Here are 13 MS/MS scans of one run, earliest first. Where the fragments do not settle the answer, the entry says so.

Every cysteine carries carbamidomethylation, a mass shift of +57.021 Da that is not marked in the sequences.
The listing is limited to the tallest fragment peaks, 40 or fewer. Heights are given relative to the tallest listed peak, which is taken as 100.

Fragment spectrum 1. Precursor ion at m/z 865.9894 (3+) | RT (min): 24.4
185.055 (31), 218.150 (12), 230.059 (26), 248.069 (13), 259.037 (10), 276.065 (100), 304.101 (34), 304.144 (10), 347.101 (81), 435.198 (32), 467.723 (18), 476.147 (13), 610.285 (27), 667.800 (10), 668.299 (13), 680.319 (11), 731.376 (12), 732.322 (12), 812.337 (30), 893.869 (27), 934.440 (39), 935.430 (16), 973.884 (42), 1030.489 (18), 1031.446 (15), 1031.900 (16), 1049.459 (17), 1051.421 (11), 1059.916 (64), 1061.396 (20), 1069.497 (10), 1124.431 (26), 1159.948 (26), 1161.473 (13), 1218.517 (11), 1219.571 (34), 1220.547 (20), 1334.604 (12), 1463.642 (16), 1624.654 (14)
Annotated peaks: y2 = 218.150 | y4 = 435.198 | y8 = 934.440 | y8^2+ = 467.723 | y9 = 1049.459 | y11 = 1219.571 | y11^2+ = 610.285 | y12 = 1334.604 | y12^2+ = 667.800 | y13 = 1463.642 | y13^2+ = 732.322 | y14^2+ = 812.337 | y15^2+ = 893.869 | y16^2+ = 973.884 | y18^2+ = 1059.916 | y19^2+ = 1124.431 | y20^2+ = 1159.948 | b2 = 276.065 | b3 = 347.101 | b4 = 476.147 | y9-18 = 1031.446 | a2 = 248.069 | y12^2+ 13C = 668.299
Suggested sequence: CDAEGDCYCEDGLDLRDDGCAK isolated at M+2
Certainty: almost certain

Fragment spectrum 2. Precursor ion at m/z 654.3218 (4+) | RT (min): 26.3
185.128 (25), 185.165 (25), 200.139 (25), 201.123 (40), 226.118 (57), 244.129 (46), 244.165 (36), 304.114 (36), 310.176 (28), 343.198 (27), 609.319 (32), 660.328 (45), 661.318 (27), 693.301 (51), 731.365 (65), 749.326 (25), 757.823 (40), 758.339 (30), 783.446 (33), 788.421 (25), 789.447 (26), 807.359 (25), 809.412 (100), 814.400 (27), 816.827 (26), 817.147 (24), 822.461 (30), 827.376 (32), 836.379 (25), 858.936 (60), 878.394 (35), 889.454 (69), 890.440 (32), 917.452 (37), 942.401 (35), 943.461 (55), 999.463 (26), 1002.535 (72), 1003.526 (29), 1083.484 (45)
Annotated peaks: y7 = 783.446 | y8 = 943.461 | b2 = 185.128
Suggested sequence: LAMP(+15.99)GVHPTKEDTYLCTAVDLHK isolated at M+2
Certainty: less likely
Close rivals: LAM(+15.99)PGVHPTKEDTYLCTAVDLHK isolated at M+2 [less likely]
Same sequence; the site is what is uncertain.

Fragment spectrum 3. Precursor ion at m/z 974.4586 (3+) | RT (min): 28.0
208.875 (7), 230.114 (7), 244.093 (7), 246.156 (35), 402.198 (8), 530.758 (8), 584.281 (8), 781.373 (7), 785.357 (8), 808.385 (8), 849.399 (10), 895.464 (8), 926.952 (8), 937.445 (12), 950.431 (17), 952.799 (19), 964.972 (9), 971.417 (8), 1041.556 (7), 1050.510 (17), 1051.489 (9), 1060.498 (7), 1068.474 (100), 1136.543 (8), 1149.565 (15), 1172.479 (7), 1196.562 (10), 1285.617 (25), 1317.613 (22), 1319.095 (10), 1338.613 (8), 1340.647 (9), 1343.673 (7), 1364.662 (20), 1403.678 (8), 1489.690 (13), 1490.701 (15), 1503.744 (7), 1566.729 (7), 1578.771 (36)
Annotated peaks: y2 = 246.156 | y6 = 785.357 | y8 = 971.417 | y9 = 1068.474 | y10 = 1196.562 | y21^2+ = 1317.613 | b13^2+ = 781.373 | b15^2+ = 926.952 | prec-64^3+ = 952.799
Suggested sequence: TGKPICRPLFM(+15.99)DEYKPGEFYNDAR isolated at M+1
Certainty: highly likely

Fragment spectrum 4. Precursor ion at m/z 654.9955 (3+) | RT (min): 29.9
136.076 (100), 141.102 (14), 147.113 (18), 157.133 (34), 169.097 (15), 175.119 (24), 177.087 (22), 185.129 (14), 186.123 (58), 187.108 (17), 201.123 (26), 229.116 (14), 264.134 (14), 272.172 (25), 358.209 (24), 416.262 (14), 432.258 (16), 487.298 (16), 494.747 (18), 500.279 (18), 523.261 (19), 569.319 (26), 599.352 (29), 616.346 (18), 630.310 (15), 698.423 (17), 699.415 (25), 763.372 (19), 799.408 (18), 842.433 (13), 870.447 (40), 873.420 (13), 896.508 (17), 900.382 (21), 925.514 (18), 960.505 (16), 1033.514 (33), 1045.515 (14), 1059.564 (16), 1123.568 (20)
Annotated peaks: no assignments
Suggested sequence: unknown

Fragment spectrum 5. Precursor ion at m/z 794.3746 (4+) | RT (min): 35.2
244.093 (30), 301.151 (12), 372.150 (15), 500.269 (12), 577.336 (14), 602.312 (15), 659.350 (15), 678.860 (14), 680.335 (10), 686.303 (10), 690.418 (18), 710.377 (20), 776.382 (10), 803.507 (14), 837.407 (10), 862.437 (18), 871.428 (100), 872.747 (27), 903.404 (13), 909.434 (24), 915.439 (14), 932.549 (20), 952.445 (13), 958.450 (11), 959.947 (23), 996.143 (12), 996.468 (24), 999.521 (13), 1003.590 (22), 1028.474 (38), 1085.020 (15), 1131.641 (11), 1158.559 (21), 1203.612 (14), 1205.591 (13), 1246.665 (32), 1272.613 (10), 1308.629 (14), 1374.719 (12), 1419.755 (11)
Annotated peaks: y5 = 659.350 | y7 = 871.428 | y8 = 999.521 | y8^2+ = 500.269 | y10 = 1203.612 | y10^2+ = 602.312 | y15^2+ = 903.404 | y16^2+ = 959.947 | y17^2+ = 1028.474 | y18^2+ = 1085.020 | y19^2+ = 1158.559 | y21^2+ = 1272.613 | y25^3+ = 996.143 | b3 = 301.151 | internal-NE = 244.093 | internal-NEQ = 372.150
Suggested sequence: SVNEQAEVFLHLDNEEDGFKPDENQIR isolated at M+2
Certainty: more likely than not
Close rivals: SVNEQ(+0.98)AEVFLHLDNEEDGFKPDENQIR isolated at M+1 [less likely]
Either deamidation, or the instrument picked a heavier isotope.

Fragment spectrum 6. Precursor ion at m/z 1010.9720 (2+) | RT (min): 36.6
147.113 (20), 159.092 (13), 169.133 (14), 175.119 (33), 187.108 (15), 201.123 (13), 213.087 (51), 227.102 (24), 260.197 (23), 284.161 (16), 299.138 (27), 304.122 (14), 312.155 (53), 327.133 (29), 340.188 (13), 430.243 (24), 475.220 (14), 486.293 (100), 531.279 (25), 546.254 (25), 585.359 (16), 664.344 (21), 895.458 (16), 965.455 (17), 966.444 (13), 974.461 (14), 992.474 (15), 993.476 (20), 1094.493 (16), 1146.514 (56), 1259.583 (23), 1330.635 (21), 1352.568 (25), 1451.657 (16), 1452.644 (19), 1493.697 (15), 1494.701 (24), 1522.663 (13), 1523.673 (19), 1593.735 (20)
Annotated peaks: y1 = 147.113 | y2 = 260.197 | y4 = 486.293 | y5 = 585.359 | y8 = 974.461 | y10 = 1146.514 | y11 = 1259.583 | y12 = 1330.635 | y13 = 1493.697 | b3 = 312.155 | a2 = 187.108 | a3 = 284.161 | internal-PEI = 340.188 | internal-PDVY = 475.220 | internal-PDVYA = 546.254 | y13 13C = 1494.701
Suggested sequence: DVPDVYAIGDCNDVPEIK isolated at M+2
Certainty: highly likely
Close rivals: DPVDVYAIGDCNDVPEIK isolated at M+2 [less likely]
These differ by one swap of neighbours.

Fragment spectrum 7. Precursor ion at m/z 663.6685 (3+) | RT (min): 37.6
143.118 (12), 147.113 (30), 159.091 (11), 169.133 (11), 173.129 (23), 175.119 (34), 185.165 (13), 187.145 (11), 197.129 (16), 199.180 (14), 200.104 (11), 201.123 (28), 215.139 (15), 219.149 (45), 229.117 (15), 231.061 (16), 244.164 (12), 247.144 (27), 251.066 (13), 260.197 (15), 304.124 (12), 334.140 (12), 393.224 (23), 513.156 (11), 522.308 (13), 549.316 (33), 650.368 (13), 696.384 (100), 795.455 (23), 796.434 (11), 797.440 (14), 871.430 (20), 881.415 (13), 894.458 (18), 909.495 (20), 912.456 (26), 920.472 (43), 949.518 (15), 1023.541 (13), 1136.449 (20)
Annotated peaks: y1 = 147.113 | y2 = 260.197 | y8 = 920.472 | y15^2+ = 871.430 | b2 = 247.144 | a2 = 219.149 | internal-AFD = 334.140
Suggested sequence: VFAFDLSCKPGVDYELK isolated at M+1
Certainty: more likely than not

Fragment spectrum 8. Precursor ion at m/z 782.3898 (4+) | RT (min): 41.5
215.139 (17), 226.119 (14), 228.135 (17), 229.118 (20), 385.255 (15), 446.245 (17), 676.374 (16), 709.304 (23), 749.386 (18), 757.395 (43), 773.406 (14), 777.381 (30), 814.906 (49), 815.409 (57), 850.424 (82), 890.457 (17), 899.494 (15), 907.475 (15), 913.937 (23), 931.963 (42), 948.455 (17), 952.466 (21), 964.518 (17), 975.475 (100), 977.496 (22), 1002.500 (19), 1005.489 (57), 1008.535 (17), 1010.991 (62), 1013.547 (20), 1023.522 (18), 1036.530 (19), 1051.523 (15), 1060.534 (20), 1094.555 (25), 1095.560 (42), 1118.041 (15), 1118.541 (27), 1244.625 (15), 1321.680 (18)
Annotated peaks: y3 = 385.255 | y9 = 1095.560 | y12^2+ = 757.395 | y13^2+ = 814.906 | y14^2+ = 850.424 | y15^2+ = 931.963 | y16^2+ = 975.475 | y17^2+ = 1010.991 | y18^2+ = 1060.534 | y19^2+ = 1118.041 | b6 = 777.381 | b7 = 890.457 | b8 = 1005.489 | y18-18^2+ = 1051.523 | b11-18 = 1244.625 | a6 = 749.386 | a8 = 977.496 | internal-EV = 229.118 | y13^2+ 13C = 815.409 | y19^2+ 13C = 1118.541
Suggested sequence: YKQEEVLDVASYADYVRPYSFSELPR isolated at M+2
Certainty: highly likely

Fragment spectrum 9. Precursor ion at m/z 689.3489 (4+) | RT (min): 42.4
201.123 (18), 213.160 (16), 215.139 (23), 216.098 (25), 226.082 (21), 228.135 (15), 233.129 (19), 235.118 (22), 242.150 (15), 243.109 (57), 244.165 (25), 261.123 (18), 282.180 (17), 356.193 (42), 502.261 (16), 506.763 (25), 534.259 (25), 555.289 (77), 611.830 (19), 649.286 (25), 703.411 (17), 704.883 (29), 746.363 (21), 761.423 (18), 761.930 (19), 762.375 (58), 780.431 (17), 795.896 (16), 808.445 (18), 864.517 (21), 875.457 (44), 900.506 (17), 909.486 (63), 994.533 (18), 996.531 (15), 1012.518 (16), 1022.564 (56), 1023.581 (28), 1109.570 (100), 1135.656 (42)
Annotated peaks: y6 = 534.259 | y7 = 649.286 | y8 = 762.375 | y9 = 875.457 | y10 = 1012.518 | y10^2+ = 506.763 | y11 = 1109.570 | y11^2+ = 555.289 | y12^2+ = 611.830 | y14^2+ = 704.883 | y15^2+ = 761.423 | b2 = 216.098 | y15^2+ 13C = 761.930
Suggested sequence: TNCEEKPICVISVLPHILDSGASGR isolated at M+2
Certainty: highly likely

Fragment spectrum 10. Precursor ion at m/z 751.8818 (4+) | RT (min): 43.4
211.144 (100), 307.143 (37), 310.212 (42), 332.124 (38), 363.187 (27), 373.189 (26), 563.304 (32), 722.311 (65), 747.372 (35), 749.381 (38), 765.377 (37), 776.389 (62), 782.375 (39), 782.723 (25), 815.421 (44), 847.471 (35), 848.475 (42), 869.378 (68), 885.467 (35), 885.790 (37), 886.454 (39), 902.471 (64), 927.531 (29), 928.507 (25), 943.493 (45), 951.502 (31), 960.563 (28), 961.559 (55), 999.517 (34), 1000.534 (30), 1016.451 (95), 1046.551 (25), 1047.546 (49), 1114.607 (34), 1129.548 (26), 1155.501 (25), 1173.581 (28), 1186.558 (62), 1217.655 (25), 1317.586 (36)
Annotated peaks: y3 = 363.187 | y5 = 563.304 | y6 = 749.381 | y7 = 886.454 | y8 = 999.517 | y15^2+ = 902.471 | b3-18 = 332.124
Suggested sequence: DSFPLVWEQPLKGETFELHWSITDK isolated at M+2
Certainty: highly likely

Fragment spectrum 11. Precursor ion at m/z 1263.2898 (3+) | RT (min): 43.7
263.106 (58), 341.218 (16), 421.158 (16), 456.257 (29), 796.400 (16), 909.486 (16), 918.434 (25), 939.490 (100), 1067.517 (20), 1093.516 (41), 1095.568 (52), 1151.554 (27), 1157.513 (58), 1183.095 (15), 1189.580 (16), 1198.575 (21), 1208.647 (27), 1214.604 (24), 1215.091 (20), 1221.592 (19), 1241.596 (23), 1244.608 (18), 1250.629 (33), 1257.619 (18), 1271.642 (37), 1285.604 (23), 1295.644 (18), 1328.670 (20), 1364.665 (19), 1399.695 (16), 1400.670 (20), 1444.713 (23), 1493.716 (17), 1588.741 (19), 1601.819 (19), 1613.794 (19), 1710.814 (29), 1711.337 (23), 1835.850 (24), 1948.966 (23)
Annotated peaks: y9 = 1157.513 | y10 = 1285.604 | y22^2+ = 1214.604 | y9-64 = 1093.516
Suggested sequence: TPGIEDGDYNAIISSGVVTAAYGHIKPPAFYEM(+15.99)MR isolated at M+1
Certainty: less likely
Close rivals: TPGIEDGDYNAIISSGVVTAAYGHIKPPAFYEMM(+15.99)R isolated at M+1 [less likely]
Same sequence; the site is what is uncertain.

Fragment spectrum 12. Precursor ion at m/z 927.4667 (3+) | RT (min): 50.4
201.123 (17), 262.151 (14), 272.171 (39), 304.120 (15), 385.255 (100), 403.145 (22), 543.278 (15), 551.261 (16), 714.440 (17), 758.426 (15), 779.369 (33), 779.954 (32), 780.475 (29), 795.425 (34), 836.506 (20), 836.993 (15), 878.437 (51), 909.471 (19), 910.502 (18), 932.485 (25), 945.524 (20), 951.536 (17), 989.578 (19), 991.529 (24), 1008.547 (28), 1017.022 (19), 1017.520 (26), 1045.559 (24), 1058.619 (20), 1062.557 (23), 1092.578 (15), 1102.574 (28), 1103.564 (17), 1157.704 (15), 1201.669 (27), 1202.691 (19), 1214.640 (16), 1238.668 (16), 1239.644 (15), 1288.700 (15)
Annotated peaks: y9 = 945.524 | y10 = 1058.619 | y18^2+ = 1017.022 | y2-17 = 201.123 | y18^2+ 13C = 1017.520
Suggested sequence: YDPSIGIYGMDFYVVLGRPGFNVAK isolated at M+2
Certainty: about even

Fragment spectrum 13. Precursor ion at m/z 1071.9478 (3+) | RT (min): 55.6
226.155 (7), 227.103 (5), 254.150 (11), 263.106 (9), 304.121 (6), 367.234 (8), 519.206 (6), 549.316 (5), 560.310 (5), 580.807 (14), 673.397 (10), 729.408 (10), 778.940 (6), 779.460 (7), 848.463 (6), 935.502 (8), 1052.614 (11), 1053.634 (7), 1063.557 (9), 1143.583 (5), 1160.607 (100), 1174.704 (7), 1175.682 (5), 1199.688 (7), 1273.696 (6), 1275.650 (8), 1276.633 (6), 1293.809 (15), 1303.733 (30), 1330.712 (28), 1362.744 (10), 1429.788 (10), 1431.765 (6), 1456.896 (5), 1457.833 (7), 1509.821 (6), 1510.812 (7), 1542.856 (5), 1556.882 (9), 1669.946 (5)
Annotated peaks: y4 = 549.316 | y7 = 848.463 | y8 = 935.502 | y10 = 1063.557 | y11 = 1160.607 | y11^2+ = 580.807 | y12 = 1273.696 | y13 = 1330.712 | y14 = 1429.788 | y15 = 1542.856 | b5 = 560.310 | b6 = 673.397 | b10 = 1174.704 | b11 = 1303.733 | b13^2+ = 729.408 | b14 = 1556.882 | b14^2+ = 778.940 | b15 = 1669.946 | y11-17 = 1143.583 | internal-KP = 226.155 | internal-EP = 227.103 | internal-PGV = 254.150 | internal-PGVI = 367.234
Suggested sequence: VFLEALKPYIEPGVIIVGLPGASGLEFQVR isolated at M+2
Certainty: almost certain

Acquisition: Organism: Pocillopora acuta. Digested with trypsin. Instrument: Q Exactive HF (fragmentation by HCD).